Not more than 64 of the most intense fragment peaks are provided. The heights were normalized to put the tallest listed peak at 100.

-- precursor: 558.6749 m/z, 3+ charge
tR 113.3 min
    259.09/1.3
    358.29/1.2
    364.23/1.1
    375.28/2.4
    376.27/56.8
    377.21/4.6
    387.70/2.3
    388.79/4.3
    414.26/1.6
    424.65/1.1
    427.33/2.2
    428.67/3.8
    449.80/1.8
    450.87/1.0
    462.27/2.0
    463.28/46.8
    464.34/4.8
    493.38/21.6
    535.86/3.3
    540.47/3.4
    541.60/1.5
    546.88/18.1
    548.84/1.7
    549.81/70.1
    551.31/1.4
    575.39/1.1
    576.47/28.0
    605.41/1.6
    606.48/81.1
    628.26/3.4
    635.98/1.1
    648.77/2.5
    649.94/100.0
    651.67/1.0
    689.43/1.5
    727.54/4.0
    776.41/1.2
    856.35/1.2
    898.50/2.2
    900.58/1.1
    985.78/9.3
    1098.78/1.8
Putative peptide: [TMT6plex]-TTPVVEEIISK[TMT6plex] (0.99)
Modifications: a TMT 6/10/11-plex tag on the N-terminus and a TMT 6/10/11-plex tag on K11; Calculated monoisotopic mass: 1673.0017 Da; Source protein: DUF541 domain-containing protein (PAPYR_2589, A0ABQ8UTR7); Residues: 49-59; Neutral mass: 1673.003 Da; Residues the ladder does not order: T1-V4
Assigned peaks: {"b10++": 649.94, "b9++": 606.48, "b8++": 549.81, "y1": 376.27, "y2": 463.28, "y3": 576.47, "b7++": 493.38, "b7": 985.78, "y2 isotope": 464.34, "y1 isotope": 377.21, "b5": 727.54, "b4": 628.26}

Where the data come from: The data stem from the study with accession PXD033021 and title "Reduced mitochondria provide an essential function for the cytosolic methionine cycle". The sample was obtained from Paratrimastix pyriformis. The digest was prepared with trypsin. Acquisition: CID on Orbitrap Fusion. Fragment tolerance: 0.5 m/z.